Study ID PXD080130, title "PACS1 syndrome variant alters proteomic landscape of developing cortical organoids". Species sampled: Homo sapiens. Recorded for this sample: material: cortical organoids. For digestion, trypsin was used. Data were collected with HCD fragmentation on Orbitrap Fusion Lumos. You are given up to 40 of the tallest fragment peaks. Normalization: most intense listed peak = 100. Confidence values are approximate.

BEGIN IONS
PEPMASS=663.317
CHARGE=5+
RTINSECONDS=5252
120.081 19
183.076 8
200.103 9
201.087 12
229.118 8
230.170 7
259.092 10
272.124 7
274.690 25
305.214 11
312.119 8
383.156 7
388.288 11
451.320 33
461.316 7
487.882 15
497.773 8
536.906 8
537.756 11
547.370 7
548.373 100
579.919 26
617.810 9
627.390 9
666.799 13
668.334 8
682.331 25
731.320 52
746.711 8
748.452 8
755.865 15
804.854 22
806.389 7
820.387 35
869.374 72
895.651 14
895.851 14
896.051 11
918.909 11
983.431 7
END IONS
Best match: [+304.2071]-RPS[+79.9663]PHDEEEFEVEEAAEAQAEPK[+304.2071]
Certainty: 0.99
Chemical formula: C127[13C]14H217N32[15N]4O53P | Calculated mass: 3311.5480 Da | Matched intensity: 84% | Bond coverage: 11 of 22 | Observed mass: 3311.549 Da
Fragment ions:
120.081  imm. F
183.076  int EA-H2O
200.103  int AQ
201.087  int EA
229.118  int EV
259.092  int EE
272.124  int EAA
274.690  y2^2
305.214  tag ion
451.320  y1
461.316  b1
487.882  b9^3
536.906  b10^3
537.756  b6^2
548.373  y2
579.919  b11^3
617.810  b8-H3PO4^2
627.390  b3-H3PO4
666.799  b8^2
682.331  b9-H3PO4^2
731.320  b9^2
748.452  y4
755.865  b10-H3PO4^2
804.854  b10^2
820.387  b11-H3PO4^2
869.374  b11^2
918.909  b12^2
983.431  b13^2